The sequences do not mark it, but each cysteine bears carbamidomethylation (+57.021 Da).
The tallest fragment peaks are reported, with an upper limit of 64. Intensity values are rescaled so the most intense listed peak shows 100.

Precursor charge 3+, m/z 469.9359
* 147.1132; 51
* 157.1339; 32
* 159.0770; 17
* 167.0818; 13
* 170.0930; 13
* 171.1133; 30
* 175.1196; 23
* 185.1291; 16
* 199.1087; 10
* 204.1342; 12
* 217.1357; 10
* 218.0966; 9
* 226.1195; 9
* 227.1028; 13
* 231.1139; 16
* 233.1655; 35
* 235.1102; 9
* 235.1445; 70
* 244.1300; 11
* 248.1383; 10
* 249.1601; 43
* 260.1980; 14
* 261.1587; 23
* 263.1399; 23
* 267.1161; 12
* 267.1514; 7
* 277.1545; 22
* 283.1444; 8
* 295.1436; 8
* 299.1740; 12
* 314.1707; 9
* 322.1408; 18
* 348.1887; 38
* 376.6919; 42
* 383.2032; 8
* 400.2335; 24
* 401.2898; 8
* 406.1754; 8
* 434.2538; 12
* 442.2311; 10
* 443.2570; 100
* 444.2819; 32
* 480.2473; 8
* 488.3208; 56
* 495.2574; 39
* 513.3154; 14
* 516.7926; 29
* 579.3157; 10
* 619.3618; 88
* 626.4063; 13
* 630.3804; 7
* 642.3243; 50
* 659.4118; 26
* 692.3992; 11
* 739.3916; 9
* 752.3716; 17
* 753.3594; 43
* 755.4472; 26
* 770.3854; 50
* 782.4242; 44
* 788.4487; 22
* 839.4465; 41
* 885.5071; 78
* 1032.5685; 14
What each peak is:
* 147.11 = y1 +K
* 260.20 = y2 +L
* 444.28 = y4 +PS
* 659.41 = y6 +SK
* 788.45 = y7 +E
* 885.51 = y8 +P
* 443.26 = y8^2
* 1032.57 = y9 +F
* 516.79 = y9^2
* 263.14 = b2 +VY
* 434.25 = y8-H2O^2
* 235.14 = a2
* 442.23 = internal-PESK
Candidates:
1) VYIFPESKPSLK - 0.99
Mods: none
Elemental formula: C68H106N14O18
Calculated monoisotopic mass: 1406.7810 Da
Precursor error: +3.5 ppm
Share of listed intensity explained: 30%
Bond coverage: 8 of 11
Neutral mass: 1406.786 Da
Residues the ladder does not order: V1-Y2, S7-K8, P9-S10

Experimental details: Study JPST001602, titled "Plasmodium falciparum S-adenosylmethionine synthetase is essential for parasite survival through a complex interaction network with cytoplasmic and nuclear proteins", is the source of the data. Sample conditions: organism: Plasmodium falciparum; strain: NF54; extract: streptavidin pull-down of biotinylated proteins; method: nanoLC-MS/MS Orbitrap Exploris 480 DDA positive mode. Proteolytic enzyme: trypsin. Spectra were acquired by HCD fragmentation.